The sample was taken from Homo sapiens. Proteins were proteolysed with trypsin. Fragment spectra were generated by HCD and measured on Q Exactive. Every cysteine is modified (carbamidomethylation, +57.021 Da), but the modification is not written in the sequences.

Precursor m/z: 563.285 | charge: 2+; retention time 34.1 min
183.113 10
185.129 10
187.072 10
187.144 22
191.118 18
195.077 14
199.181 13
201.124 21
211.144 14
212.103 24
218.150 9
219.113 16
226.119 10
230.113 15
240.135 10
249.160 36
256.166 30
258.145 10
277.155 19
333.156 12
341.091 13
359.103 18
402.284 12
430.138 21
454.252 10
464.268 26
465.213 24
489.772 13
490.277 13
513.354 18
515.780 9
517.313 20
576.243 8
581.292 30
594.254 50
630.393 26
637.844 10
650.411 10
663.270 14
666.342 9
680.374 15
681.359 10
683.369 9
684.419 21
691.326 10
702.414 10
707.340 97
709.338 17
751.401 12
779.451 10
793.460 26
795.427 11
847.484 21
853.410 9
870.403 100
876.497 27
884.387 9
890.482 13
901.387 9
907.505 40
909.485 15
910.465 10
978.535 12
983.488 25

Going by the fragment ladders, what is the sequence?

With m/z 563.285 and charge 2+, the precursor has a neutral mass of 1124.555 Da.

Stepping through the y ions from the C-terminus, beginning from water plus a proton (19.018):
y2 218.150: +199.132 = tentatively A + K, order unknown
y4 465.213: +247.063 = tentatively C(+57.02) + S, order unknown
y5 594.254: +129.041 = E
y6 707.340: +113.086 = L/I
y7 870.403: +163.063 = Y
y8 983.488: +113.085 = L/I
Delta mass, final y ion to intact peptide (MH+): 142.07 = perhaps A + A

Sequence with mass gaps: (142.07 Da)LYLE(247.063 Da)(199.132 Da). Read L as L or I.

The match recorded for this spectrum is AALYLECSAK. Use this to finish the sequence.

142.07: AA, 142.074 by calculation
247.063: C(+57.02)S, 247.063 by calculation
199.132: AK, 199.132 by calculation
Total: 1124.554 Da calculated, 1124.555 Da from the precursor.

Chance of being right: 0.99
Interpreted peaks: 201.12 [y2-NH3] | 218.15 [y2] | 256.17 [b3] | 465.21 [y4] | 576.24 [y5-H2O] | 594.25 [y5] | 707.34 [y6] | 870.40 [y7] | 983.49 [y8]